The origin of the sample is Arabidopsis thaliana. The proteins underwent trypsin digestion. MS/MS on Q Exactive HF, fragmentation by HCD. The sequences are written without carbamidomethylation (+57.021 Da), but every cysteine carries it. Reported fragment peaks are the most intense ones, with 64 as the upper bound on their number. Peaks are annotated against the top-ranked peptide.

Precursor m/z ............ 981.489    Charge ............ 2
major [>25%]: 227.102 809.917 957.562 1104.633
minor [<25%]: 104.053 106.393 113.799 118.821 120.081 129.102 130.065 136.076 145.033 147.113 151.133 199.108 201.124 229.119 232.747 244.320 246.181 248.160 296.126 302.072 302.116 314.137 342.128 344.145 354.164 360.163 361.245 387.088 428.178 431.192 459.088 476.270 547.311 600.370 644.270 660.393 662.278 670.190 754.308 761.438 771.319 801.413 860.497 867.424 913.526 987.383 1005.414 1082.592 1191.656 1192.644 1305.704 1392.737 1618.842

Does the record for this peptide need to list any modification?
None.

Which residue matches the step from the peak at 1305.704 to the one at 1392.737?
The residue mass of serine (S) is 87.032, which matches the gap of 87.033.

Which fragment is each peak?
147.113	y1+ +K
248.160	y2+ +T
361.245	y3+ +L
476.270	y4+ +D
547.311	y5+ +A
660.393	y6+ +L
761.438	y7+ +T
860.497	y8+ +V
957.562	y9+ +P
1104.633	y10+ +F
1191.656	y11+ +S
1305.704	y12+ +N
1392.737	y13+ +S
1618.842	y15+ +PE
809.917	y15++
867.424	y16++ +D
229.119	b2+ +DL
344.145	b3+ +D
771.319	b7+
1005.414	b9+ +SF
129.102	y1-H2O+
801.413	y15-NH3++
201.124	a2+
199.108	internal PE-CO
227.102	internal PE
296.126	internal PES-H2O
314.137	internal PES
342.128	internal DPE
428.178	internal PESN
662.278	internal PESNSF
120.081	immonium F

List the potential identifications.
- DLDPESNSFPVTLADLTK [99%]

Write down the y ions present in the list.
y1, y2, y3, y4, y5, y6, y7, y8, y9, y10, y11, y12, y13, y15 and y16.

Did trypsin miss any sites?
The peptide contains none.